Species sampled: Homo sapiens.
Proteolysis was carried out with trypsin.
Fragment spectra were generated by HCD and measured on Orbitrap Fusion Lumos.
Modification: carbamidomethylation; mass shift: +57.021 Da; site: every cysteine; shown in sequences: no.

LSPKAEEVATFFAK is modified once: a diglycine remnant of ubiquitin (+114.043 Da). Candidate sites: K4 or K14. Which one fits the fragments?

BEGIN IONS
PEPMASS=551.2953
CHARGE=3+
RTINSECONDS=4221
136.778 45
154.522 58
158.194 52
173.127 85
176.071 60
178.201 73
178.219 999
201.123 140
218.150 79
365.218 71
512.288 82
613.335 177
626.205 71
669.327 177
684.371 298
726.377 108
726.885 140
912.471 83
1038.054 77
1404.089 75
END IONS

The site of modification is K4; the peptide is LSPK[GG]AEEVATFFAK. For y5 at 613.335, y6 at 684.371 and y8 at 912.471, K4 gives a match and placement on K14 gives none.

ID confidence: 99%
Labelled peaks:
| m/z | ion |
|---|---|
| 684.371 | y6 |
| 613.335 | y5 |
| 201.123 | b2 |
| 726.377 | y12++ |
| 173.127 | a2 |
| 912.471 | y8 |
| 512.288 | y4 |
| 218.150 | y2 |
| 365.218 | y3 |